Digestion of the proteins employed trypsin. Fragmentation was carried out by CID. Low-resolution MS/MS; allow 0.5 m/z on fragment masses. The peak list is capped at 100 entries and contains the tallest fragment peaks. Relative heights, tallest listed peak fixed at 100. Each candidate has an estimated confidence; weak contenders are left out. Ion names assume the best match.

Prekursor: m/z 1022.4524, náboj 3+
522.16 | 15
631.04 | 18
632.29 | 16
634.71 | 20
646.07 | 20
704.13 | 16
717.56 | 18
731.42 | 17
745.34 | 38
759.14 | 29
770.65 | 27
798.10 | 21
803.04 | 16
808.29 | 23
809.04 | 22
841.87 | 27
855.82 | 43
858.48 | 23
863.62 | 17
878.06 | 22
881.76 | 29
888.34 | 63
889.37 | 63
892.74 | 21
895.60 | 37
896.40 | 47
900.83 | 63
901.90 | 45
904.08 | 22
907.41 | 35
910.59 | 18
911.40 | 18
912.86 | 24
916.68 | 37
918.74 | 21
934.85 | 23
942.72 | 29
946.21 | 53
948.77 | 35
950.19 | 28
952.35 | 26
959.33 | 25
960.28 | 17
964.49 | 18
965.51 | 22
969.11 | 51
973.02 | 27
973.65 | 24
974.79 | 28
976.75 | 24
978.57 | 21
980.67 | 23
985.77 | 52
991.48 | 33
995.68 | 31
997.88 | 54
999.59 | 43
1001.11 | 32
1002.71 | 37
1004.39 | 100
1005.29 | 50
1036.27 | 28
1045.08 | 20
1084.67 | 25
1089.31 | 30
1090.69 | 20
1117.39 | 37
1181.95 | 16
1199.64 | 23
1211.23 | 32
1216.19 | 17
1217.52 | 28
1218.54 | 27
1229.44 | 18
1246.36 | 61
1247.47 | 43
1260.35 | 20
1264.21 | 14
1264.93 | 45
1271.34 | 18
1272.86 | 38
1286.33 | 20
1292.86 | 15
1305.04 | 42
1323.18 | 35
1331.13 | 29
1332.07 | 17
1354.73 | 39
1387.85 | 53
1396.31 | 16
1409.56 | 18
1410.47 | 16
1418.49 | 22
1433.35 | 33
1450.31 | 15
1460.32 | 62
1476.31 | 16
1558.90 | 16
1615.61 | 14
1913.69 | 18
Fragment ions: 631.04 is y6 | 759.14 is y7 +Q | 888.34 is y8 +E | 959.33 is y9 +A | 1117.39 is y11 +SA | 731.42 is y14^2 +SQE | 1615.61 is y16 +GP | 900.83 is y18^2 +GQ | 965.51 is y19^2 +Q[Deamidated] | 1418.49 is y27^2 | 1450.31 is b13 | 803.04 is b15^2 +GP | 910.59 is b17^2 +SQ | 974.79 is b18^2 +E | 1089.31 is b21^2 +SAA | 1396.31 is b27^2 | 1460.32 is b28^2 +K | 1229.44 is y12-NH3 | 745.34 is b14-H2O^2 | 808.29 is y16^2 or a7 | 1246.36 is y12 or b24^2 | 960.28 is y9 M+1
Peptide: ETPWHGQGQDQ[Deamidated]GQGPSQESAAEQGAVEKQ (40%); else ETPWHGQ[Deamidated]GQDQGQGPSQESAAEQGAVEKQ (25%); else ETPWHGQGQ[Deamidated]DQGQGPSQESAAEQGAVEKQ (15%); else ETPWHGQGQDQGQ[Deamidated]GPSQESAAEQGAVEKQ (15%)
The fragments leave the site open.
Measured neutral mass: 3064.335 Da